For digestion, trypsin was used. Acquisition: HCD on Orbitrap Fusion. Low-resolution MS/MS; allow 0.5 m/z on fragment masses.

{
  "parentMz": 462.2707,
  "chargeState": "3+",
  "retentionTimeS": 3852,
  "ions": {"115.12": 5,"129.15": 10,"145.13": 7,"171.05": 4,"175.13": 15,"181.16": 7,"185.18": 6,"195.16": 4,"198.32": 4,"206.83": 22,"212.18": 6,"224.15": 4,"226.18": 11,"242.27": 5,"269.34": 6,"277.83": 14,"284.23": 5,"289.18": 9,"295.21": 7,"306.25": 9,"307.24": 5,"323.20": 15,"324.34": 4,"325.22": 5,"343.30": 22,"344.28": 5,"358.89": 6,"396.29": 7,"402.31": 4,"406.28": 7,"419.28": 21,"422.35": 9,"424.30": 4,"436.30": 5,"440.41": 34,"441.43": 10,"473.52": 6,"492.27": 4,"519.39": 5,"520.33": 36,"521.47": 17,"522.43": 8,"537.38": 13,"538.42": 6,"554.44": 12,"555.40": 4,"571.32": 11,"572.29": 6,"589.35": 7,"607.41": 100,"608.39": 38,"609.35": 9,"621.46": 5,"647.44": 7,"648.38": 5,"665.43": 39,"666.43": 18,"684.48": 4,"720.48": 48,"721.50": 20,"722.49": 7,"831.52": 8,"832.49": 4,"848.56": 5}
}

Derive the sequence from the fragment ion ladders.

Neutral mass 1383.790 Da (precursor m/z 462.2707, 3+).

Beginning at water plus a proton (19.018), read the y ions from the C-terminus:
y1 175.13: +156.11 = R
y2 306.25: +131.12 = M
y3 419.28: +113.03 = L/I
y4 520.33: +101.05 = T
y5 607.41: +87.08 = S
y6 720.48: +113.07 = L/I
y7 848.56: +128.08 = K/Q
From the last y ion up to MH+: 536.24 = an open gap

b ladder from the N-terminus, baseline proton = 1.007:
b2 242.27: +241.26 = a gap, perhaps K/Q + L/I
b3 343.30: +101.03 = T
b4 440.41: +97.11 = P
b5 537.38: +96.97 = P
b6 665.43: +128.05 = K/Q

Combined: <gap 241.26>TPP(K/Q)LSTLMR. These steps give only the mass of each gap. Leu and Ile weigh the same, so both are written L.

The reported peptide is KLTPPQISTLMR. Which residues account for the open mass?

KL accounts for the 241.26 gap (calc. 241.179).
Its calculated mass is 1383.791 Da, and the precursor gives 1383.790.

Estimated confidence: 0.99
Peaks accounted for: y1 175.13 | y2 306.25 | y3 419.28 | y4 520.33 | y5 607.41 | y6 720.48 | y7 848.56 | b2 242.27 | b3 343.30 | b4 440.41 | b5 537.38 | b6 665.43 | y2-17 289.18 | y3-17 402.31 | y5-18 589.35 | y7-17 831.52 | b4-18 422.35 | b5-18 519.39 | b6-18 647.44 | b4+i 441.43 | y4+i 521.47 | b5+i 538.42 | y5+i 608.39 | b6+i 666.43 | y6+i 721.50 | y7-17+i 832.49